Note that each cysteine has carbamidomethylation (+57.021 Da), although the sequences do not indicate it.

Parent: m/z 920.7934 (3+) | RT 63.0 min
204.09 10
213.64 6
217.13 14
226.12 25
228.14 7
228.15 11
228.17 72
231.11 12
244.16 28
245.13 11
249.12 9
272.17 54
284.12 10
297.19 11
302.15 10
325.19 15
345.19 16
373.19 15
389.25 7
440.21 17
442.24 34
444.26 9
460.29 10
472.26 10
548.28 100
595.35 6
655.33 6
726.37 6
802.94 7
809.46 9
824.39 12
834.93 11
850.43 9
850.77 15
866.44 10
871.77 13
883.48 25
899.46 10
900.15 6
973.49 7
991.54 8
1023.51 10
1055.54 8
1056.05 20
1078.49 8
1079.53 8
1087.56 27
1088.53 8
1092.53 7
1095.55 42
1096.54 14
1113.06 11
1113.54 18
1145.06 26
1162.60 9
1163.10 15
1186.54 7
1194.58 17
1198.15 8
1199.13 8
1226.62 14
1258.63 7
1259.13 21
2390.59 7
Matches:
  FPGAVDGATYILVM(+15.99)VDPDAPSRAEPR [high, 90%]
Molecular formula: C122H190N32O39S
Calculated mass: 2759.3589 Da
Bond coverage: 13 of 25
Protein's organism: Homo sapiens
Precursor neutral mass: 2759.358 Da
Order taken from the database: G7-A8, T9-I11, L12-M14, V15-D16, P17-D18, A19-R22, A23-E24, P25-R26
Ions assigned:
* 217.13 = a2
* 226.12 = internal PGA
* 228.14 = internal GAV
* 228.15 = internal RA
* 245.13 = b2
* 272.17 = y2
* 284.12 = internal PDA
* 302.15 = b3
* 325.19 = internal PGAV
* 345.19 = a4
* 373.19 = b4
* 440.21 = internal PGAVD
* 442.24 = y8++
* 444.26 = a5
* 472.26 = b5
* 548.28 = y10++
* 655.33 = y12++
* 834.93 = y15++
* 866.44 = y8-NH3
* 871.77 = y25+++
* 883.48 = y8
* 899.46 = parent-CH4SO+++
* 1023.51 = y18++
* 1055.54 = y20-CH4SO++
* 1087.56 = y20++
* 1092.53 = b11
* 1095.55 = y10
* 1145.06 = b22++
* 1162.60 = y22-CH4SO++
* 1163.10 = y22-CH4SO++ isotope
* 1194.58 = y22++
* 1258.63 = y24++
* 1259.13 = y24++ isotope

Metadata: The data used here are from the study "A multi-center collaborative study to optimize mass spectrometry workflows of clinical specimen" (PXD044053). In terms of species, the sample is from Homo sapiens. Protein cleavage by trypsin. Fragmentation was done with HCD.